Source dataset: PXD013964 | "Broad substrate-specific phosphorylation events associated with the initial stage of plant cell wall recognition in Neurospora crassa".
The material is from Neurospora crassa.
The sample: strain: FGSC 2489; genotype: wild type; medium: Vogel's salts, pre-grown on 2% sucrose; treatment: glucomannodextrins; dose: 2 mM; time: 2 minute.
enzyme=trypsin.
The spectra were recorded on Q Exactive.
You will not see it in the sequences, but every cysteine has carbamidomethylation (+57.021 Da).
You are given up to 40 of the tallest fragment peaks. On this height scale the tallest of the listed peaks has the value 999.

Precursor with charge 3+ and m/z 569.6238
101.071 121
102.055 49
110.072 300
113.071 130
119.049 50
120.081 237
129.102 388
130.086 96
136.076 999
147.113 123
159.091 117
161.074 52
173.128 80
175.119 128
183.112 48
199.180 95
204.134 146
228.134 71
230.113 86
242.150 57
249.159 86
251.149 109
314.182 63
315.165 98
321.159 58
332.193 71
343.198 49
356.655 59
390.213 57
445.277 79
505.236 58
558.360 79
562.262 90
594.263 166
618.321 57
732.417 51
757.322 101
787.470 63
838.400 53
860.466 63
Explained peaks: y1 +K 147.11, y2 +G 204.13, y3 +Q 332.19, y4 +L 445.28, y5 +L 558.36, y7 +TQ 787.47, b2 +LH 251.15, b5 +DNN 594.26, b6 +Y 757.32, y1-H2O 129.10, y1-NH3 130.09, y3-H2O 314.18, y3-NH3 315.17, internal-TQ 230.11, internal-QL 242.15, internal-TQL 343.20, imm(Q) 101.07, imm(H) 110.07, imm(Y) 136.08
Call: LHDNNYYTQLLQGK
Assignment confidence: secure
Other possibilities: nothing close
Mods: none | Molecular formula: C76H115N21O24 | Cleavages seen: 9 of 13 | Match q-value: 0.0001 | Protein: Serine/threonine-protein kinase cot-1 (cot-1, P38679) | Organism: Neurospora crassa | Neutral mass: 1705.850 Da | Order taken from the database: L1-H2, D3-N5, T8-Q9